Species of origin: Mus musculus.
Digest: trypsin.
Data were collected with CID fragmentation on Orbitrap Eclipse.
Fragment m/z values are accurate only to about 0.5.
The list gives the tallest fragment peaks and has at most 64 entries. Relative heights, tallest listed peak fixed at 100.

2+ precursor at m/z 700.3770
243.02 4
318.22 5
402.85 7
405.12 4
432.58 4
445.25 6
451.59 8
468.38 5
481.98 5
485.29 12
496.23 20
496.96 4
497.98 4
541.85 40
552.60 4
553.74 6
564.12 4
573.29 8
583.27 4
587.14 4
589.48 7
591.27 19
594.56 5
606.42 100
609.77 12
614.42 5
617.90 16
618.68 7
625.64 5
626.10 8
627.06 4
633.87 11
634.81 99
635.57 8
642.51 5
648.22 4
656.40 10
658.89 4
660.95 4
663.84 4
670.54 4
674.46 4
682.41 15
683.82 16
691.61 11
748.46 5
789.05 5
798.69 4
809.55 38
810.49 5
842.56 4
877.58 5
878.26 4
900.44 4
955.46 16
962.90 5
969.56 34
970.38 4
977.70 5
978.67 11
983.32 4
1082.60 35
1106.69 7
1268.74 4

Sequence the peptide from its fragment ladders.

With a charge of 2+, the precursor at m/z 700.3770 amounts to 1398.739 Da as a neutral molecule.

b-ion ladder, read starting at the N-terminus, from a single proton (1.007):
b1 468.38: +467.37 = Y with the terminal +304.21
b2 583.27: +114.89 = D
b4 809.55: +226.28 = maybe E + P, or L/I + L/I; order not shown
b5 969.56: +160.01 = C(+57.02)
b6 1082.60: +113.04 = L/I
b ion 1268.74: +186.14 = maybe W, or A + D, or E + G, or S + V; order not shown
Interval from the last b ion to the full peptide (MH+ less H2O): 113.00 = L/I

Putting the steps together: [+304.2071]-YD<gap 226.28>C[+57.0215]L<gap 186.14>L. This is not a full sequence. L is written for L/I.

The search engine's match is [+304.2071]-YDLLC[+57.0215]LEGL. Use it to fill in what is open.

226.28 Da is LL, whose residues add up to 226.168.
186.14 Da is EG, whose residues add up to 186.064.
Peptide mass: 1398.739 Da (calculated).

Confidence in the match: 99%
Interpreted peaks: y3 at 318.22, y5 at 591.27, b1 at 468.38, b2 at 583.27, b4 at 809.55, b5 at 969.56, b6 at 1082.60, b8 at 1268.74, y5-H2O at 573.29, precursor-H2O 2+ at 691.61, b4 13C at 810.49, b5 13C at 970.38